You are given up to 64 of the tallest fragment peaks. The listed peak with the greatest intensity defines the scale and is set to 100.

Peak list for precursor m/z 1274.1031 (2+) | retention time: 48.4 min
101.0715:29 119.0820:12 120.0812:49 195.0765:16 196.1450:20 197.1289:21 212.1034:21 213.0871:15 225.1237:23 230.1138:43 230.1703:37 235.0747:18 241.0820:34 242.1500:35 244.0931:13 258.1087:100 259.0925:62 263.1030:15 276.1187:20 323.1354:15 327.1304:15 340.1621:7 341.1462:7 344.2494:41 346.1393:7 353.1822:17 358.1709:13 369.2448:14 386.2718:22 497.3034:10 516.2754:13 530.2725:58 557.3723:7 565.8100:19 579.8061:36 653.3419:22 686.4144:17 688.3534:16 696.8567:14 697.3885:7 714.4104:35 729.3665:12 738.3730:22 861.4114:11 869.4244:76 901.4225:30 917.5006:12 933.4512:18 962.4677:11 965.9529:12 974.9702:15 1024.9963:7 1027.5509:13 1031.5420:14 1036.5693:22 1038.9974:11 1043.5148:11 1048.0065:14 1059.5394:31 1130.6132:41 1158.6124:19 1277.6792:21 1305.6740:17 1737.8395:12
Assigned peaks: y2+ +QE at 276.1187, b1+ +[+229.1629]-R at 386.2718, b5+ at 714.4104, b9+ at 1059.5394, b10+ +V at 1158.6124, b10++ at 579.8061, b11+ +F at 1305.6740, b11++ at 653.3419, b12++ +S at 696.8567, b15++ +M[+15.9949]FD at 901.4225, y2-H2O+ at 258.1087, y2-NH3+ at 259.0925, b3-NH3+ at 497.3034, b5-NH3+ at 697.3885, b15-CH4SO+ at 1737.8395, a5+ at 686.4144, a9+ at 1031.5420, a10+ at 1130.6132, a11+ at 1277.6792, int QTQ-H2O at 340.1621, int QTQ at 358.1709, imm Q at 101.0715, imm F at 120.0812, whole tag at 230.1703
Peptide call: [+229.1629]-RAGAEGSSNVFSM[+15.9949]FDQTQIQE
How sure: strong, 90%
Mods: a TMT 6/10/11-plex tag on the N-terminus and oxidation on M13
Elemental formula: C104[13C]4H168N29[15N]O39S
Calculated mass: 2546.1910 Da
Precursor error: +0.2 ppm
Matched intensity: 46%
Bonds covered: 8 of 20
Source protein: Myosin regulatory light chain 11 (Myl11, P97457)
Residues: 9-29
Neutral mass: 2546.192 Da
Residues the ladder does not order: A2-E5, G6-N9, M13-D15, Q16-I19, Q20-E21

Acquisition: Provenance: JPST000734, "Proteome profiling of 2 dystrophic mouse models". Sample origin: Mus musculus. Sample conditions: strain: C57BL/6 background; material: tibialis anterior muscle; health: mixed: healthy and Duchenne muscular dystrophy models; time: 16 weeks of age; multiplexed genotypes: wild type, mdx, mdx52 (3 mice each); fraction: IEF fraction 25. Cleaved with trypsin. Instrument: Q Exactive, HCD.